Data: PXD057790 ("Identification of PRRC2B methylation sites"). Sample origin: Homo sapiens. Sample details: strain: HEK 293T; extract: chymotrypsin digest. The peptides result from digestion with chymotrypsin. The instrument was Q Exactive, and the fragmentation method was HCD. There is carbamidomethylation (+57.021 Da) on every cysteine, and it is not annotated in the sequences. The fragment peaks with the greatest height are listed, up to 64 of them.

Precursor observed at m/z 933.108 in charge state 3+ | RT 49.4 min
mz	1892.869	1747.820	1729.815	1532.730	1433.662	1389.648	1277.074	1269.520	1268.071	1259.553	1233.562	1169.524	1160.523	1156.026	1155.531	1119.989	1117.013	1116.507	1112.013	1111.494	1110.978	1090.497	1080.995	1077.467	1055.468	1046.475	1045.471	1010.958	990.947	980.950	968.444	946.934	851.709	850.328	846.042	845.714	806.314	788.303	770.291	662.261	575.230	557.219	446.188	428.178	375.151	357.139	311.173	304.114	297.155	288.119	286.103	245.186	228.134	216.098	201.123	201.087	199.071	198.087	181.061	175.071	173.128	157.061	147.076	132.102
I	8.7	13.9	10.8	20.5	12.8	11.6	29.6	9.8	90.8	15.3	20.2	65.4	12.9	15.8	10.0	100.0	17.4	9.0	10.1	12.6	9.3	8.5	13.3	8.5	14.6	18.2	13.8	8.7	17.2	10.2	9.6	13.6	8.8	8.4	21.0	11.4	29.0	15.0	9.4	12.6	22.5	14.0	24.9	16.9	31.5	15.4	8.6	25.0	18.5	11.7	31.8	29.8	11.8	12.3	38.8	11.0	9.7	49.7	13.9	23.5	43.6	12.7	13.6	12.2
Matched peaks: y1 = 132.102 | y2 = 245.186 | b2 = 175.071 | b3 = 304.114 | b4 = 375.151 | b5 = 446.188 | b6 = 575.230 | b7 = 662.261 | b9 = 806.314 | b14 = 1389.648 | b19^2 = 990.947 | b20^2 = 1055.468 | b21^2 = 1119.989 | b22^2 = 1169.524 | b23^2 = 1233.562 | b24^2 = 1277.074 | y9-17 = 1046.475 | b2-18 = 157.061 | b3-18 = 286.103 | b4-18 = 357.139 | b5-18 = 428.178 | b6-18 = 557.219 | b9-18 = 788.303 | b21-18^2 = 1110.978 | b22-18^2 = 1160.523 | b24-18^2 = 1268.071 | a2 = 147.076 | internal SI-28 = 173.128 | internal QS-18 = 198.087 | internal EA = 201.087 | internal SI = 201.123 | internal QS = 216.098 | internal VQ = 228.134 | internal SEA = 288.119
Candidates:
  SSEAAESGSPETKKPTFMDEEVQSIL 0.99
Mods: none | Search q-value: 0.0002 | Protein's organism: Homo sapiens | Measured neutral mass: 2796.302 Da | Order not shown by the fragments: G8-S9, P10-K14, P15-D19